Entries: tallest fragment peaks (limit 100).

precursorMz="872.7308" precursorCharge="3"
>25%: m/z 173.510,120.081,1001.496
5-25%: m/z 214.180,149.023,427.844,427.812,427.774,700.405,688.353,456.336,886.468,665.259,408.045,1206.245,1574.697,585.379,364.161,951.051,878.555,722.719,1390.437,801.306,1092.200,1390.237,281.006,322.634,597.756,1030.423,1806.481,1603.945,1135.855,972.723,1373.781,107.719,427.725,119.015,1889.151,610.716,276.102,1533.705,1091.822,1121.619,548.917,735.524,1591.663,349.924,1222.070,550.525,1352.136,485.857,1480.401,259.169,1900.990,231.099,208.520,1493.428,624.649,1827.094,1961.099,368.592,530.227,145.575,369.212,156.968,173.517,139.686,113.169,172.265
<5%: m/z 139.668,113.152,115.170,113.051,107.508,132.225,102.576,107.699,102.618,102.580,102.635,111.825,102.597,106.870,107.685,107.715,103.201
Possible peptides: {"[TMT6plex]-LLEDGEDFNLGDALDSSNSM[Oxidation]QT": "60%", "something else": "40%"}
Observed mass: 2615.171 Da
Peaks accounted for:
* 120.081 = F immonium
* 1001.496 = b7
* 700.405 = b4
* 456.336 = b2
* 886.468 = b6
* 665.259 = y6-H2O
* 585.379 = b3
* 231.099 = y2-NH3

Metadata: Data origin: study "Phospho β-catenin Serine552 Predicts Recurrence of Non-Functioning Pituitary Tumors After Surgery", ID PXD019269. Source species: Homo sapiens. Sample details: material: pituitary tumour tissue; clinical group: non-functioning pituitary tumour; extract: TiO2 phosphopeptide enrichment; tmt channels: non-invasive/non-recurrent (126), invasive (127, 129), recurrent (130); fraction: bRPLC fraction 12. The peptides come from proteins digested with trypsin. The measurements used LTQ Orbitrap as the mass spectrometer and HCD for fragmentation.